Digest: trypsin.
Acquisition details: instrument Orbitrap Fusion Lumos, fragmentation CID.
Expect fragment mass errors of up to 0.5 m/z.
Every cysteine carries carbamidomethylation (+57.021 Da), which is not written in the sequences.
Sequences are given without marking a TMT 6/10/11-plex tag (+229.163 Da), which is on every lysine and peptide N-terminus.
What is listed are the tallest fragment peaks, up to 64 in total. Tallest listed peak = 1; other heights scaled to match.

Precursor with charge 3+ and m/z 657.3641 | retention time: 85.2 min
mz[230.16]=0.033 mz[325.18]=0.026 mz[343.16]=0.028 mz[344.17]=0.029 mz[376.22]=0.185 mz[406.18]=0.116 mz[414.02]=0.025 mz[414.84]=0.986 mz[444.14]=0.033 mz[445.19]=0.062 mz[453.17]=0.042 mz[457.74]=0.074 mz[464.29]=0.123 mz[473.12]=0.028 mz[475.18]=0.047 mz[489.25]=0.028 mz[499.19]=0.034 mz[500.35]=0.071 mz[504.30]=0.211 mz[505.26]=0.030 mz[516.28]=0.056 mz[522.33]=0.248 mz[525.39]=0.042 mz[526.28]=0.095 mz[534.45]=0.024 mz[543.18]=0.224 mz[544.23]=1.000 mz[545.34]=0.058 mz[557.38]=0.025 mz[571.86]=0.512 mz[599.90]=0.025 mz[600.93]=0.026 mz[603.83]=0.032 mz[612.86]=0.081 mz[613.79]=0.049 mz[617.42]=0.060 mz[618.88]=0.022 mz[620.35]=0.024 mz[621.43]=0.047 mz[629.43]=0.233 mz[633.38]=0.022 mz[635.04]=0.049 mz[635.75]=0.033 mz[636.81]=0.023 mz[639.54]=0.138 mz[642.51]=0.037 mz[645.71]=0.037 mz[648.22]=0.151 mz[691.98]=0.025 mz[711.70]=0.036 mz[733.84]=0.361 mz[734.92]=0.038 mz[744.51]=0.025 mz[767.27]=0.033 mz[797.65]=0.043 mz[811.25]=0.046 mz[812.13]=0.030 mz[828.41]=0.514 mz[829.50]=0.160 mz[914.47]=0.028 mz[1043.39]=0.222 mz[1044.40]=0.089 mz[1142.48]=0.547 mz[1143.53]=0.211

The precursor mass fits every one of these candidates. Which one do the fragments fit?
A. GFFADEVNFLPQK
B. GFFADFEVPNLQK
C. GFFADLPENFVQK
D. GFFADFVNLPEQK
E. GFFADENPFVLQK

GFFADFEVPNLQK, candidate B.

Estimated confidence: 0.99
Labelled peaks: y(1) +K = 376.22 | y(2) +Q = 504.30 | y(3) +L = 617.42 | y(5) +PN = 828.41 | y(5) 2+ = 414.84 | y(6) 2+ +V = 464.29 | b(5) = 767.27 | b(6) +F = 914.47 | b(6) 2+ = 457.74 | b(7) +E = 1043.39 | b(7) 2+ = 522.33 | b(8) +V = 1142.48 | b(8) 2+ = 571.86 | b(9) 2+ +P = 620.35 | b(11) 2+ +NL = 733.84 | a(2) = 406.18 | y(2) isotope = 505.26 | y(5) isotope = 829.50 | b(7) isotope = 1044.40 | b(8) isotope = 1143.53